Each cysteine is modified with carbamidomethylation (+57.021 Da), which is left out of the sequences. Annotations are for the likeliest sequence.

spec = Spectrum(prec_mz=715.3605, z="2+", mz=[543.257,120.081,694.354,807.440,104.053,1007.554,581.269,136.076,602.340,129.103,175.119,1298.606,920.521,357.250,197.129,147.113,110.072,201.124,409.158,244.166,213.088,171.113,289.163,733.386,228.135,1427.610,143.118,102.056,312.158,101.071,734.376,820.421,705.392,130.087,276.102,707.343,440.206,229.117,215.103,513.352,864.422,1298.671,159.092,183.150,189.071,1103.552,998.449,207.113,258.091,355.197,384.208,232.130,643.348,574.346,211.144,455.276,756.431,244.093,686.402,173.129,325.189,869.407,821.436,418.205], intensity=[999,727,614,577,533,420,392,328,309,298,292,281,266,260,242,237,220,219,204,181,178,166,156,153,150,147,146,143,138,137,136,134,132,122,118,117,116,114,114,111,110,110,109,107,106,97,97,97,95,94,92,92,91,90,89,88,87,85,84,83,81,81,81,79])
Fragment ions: 102.056 -> immonium E; 104.053 -> immonium M; 120.081 -> immonium F; 136.076 -> immonium Y; 175.119 -> y1; 189.071 -> b2; 258.091 -> b3-H2O; 276.102 -> b3; 289.163 -> y2; 418.205 -> y3; 581.269 -> y4; 694.354 -> y5; 807.440 -> y6; 920.521 -> y7; 1007.554 -> y8; 1298.671 -> y11
Candidates, best first:
#1 MGSFSLILYENR | 99%
Mods: none
Molecular formula: C64H100N16O19S
Monoisotopic mass: 1428.7071 Da
Error: -0.5 ppm
Share of listed intensity explained: 39%
Protein: Vacuolar import/degradation Vid27 C-terminal domain-containing protein (Tb08.12O16.390, Q57YE9)
Neutral mass: 1428.706 Da

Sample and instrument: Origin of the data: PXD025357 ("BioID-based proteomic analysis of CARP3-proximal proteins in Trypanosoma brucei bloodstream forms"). Derived from Trypanosoma brucei. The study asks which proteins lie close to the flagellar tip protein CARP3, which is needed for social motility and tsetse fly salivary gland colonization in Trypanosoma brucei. The sample: material: cells; time: bloodstream form. Protease: trypsin. The measurements were made on Q Exactive. Charge deconvolution was applied to those fragments whose charge was readable.